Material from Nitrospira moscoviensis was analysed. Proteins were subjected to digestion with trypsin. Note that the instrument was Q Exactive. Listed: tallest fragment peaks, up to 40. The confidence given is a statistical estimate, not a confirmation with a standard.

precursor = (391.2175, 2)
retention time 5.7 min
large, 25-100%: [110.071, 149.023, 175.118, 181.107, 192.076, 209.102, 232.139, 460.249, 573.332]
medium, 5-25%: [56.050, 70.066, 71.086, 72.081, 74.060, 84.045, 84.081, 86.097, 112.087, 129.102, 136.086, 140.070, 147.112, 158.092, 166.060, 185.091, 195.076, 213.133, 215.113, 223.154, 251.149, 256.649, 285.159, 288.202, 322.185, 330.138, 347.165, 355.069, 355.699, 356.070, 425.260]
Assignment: AHIIDGR 0.99
Bond coverage: 6 of 6; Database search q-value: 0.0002; From protein: Acetylglutamate kinase (argB, A0A0K2G6U8); Measured neutral mass: 780.420 Da; Residues whose order the peaks leave open: none
Marked peaks: b2 at 209.102 | y2 at 232.139 | H immonium at 110.071 | y5 at 573.332 | y1 at 175.118 | y4 at 460.249 | a2 at 181.107 | y6^2 at 355.699 | L/I immonium at 86.097 | internal HI-CO at 223.154 | b3 at 322.185 | internal HI at 251.149 | R-NH3 immonium at 112.087 | y1-NH3 at 158.092 | y3 at 347.165 | y2-NH3 at 215.113 | y3-NH3 at 330.138